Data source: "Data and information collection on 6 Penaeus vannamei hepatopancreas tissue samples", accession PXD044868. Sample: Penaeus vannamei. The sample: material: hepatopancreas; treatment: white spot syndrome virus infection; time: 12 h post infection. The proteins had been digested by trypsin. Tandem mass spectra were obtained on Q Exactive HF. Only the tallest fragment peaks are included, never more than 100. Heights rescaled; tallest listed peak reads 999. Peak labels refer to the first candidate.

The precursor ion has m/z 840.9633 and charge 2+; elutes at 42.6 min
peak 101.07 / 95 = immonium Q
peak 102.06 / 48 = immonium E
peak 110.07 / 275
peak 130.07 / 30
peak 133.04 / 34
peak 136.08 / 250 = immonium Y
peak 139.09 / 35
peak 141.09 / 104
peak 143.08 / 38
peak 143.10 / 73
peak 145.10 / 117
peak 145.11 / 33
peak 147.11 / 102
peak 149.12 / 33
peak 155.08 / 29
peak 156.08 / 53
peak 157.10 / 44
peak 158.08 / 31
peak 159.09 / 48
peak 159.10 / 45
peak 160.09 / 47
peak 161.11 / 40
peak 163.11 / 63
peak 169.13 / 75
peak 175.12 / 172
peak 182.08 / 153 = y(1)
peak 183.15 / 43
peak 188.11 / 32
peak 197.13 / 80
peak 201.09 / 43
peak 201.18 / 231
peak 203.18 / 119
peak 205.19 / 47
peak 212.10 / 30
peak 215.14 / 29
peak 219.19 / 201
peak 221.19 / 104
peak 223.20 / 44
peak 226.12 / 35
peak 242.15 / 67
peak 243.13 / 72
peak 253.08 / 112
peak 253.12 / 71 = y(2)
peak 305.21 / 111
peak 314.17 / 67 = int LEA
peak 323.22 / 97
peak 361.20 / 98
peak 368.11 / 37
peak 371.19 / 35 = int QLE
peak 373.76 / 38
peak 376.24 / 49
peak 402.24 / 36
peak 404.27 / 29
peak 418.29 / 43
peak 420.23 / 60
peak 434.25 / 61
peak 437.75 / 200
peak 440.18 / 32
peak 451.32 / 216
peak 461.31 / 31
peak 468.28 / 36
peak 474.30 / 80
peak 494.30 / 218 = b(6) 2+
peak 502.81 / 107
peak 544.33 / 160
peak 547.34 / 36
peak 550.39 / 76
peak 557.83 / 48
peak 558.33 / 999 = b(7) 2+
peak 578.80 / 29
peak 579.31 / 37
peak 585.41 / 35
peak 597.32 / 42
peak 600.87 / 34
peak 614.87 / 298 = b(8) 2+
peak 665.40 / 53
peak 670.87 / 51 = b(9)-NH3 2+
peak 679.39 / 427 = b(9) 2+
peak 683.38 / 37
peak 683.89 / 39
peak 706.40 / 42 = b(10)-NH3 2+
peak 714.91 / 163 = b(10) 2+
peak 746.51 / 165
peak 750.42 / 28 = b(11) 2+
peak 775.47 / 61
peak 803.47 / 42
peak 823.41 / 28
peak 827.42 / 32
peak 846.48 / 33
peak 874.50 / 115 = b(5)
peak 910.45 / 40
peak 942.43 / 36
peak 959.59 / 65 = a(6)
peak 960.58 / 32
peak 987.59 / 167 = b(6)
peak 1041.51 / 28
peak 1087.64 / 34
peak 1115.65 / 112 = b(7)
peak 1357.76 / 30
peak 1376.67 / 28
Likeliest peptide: (+304.21)-RENVALQLEAAY [secure]
Modifications: an iTRAQ 8-plex tag on the N-terminus; Monoisotopic mass: 1679.9149 Da; Error: -1.7 ppm; Intensity explained: 39%; Bonds covered: 7 of 11; Observed mass: 1679.912 Da; Termini: one end was not made by the enzyme; Order not fixed by the main ion series: R1-A5